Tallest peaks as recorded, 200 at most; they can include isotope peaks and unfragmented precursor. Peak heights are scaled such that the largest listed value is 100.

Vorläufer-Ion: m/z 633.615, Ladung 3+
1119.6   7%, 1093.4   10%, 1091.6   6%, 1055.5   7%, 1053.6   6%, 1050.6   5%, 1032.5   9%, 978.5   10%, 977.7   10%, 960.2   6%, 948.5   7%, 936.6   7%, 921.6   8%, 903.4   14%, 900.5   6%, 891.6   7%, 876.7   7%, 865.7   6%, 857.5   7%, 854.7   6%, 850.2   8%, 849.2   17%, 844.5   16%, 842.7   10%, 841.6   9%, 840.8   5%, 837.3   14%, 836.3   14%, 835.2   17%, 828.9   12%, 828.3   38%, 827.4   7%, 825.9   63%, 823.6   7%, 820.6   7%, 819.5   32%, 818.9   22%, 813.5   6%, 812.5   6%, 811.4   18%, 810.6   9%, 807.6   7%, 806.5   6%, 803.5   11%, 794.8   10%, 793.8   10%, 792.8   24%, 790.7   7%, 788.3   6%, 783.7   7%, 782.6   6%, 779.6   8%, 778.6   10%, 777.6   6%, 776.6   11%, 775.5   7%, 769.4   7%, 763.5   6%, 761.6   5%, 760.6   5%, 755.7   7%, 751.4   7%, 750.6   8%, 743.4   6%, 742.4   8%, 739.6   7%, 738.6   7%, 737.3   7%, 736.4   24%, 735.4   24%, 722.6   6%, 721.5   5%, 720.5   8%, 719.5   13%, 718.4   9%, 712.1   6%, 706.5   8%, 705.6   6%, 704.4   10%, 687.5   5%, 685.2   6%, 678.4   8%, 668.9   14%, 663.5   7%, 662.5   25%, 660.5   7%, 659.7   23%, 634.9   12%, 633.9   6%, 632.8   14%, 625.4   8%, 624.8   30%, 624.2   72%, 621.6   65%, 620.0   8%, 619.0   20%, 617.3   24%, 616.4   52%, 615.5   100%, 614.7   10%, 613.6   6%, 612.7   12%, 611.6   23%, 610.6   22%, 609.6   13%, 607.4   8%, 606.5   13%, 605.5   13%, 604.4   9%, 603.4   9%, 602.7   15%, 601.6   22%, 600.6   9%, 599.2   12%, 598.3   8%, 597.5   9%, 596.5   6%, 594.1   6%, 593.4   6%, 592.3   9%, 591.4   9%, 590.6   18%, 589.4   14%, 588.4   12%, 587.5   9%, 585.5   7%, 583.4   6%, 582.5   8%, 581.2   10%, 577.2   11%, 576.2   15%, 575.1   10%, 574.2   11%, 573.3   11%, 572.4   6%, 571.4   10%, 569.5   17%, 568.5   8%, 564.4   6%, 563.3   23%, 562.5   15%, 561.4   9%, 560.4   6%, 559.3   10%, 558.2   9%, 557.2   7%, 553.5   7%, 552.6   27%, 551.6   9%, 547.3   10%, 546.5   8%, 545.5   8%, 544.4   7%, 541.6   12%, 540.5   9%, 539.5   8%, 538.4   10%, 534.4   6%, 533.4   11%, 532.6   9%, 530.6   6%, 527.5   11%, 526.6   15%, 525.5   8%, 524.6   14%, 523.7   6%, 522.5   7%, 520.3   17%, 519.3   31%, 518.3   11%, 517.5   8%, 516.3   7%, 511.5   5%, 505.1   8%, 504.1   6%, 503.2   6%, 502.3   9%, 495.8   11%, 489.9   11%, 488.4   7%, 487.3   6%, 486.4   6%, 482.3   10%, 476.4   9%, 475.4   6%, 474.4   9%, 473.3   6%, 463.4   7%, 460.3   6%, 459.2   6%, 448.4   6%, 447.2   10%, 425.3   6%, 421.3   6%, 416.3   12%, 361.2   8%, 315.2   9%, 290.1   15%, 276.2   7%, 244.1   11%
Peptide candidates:
#1 TEGDAM[Oxidation]DLEDATAFTAPK (99%)
PTMs: oxidation on M6
Chemical formula: C79H123N19O33S
Calculated monoisotopic mass: 1897.8251 Da
Share of listed intensity explained: 16%
Bonds covered: 9 of 17
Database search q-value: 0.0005
Observed mass: 1897.823 Da
Order taken from the database: T1-E2, G3-L8, T12-A13, P17-K18
Peak annotations:
ion	m/z
y2	244.1
y3	315.2
y4	416.3
b9(2+)	489.9
b10(2+)	547.3
y5	563.3
y5 13C	564.4
b12-18(2+)	624.2
b13(2+)	668.9
y7	735.4
b16-18(2+)	819.5
y16-18(2+)	825.9
b16(2+)	828.3
y16(2+)	835.2
y9	921.6
b9	978.5
y10	1050.6
b10	1093.4

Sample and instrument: Protein cleavage by trypsin. For these measurements the instrument was LTQ Orbitrap Velos and fragmentation was done by CID. Fragments were measured at unit resolution, so match them within 0.5 m/z.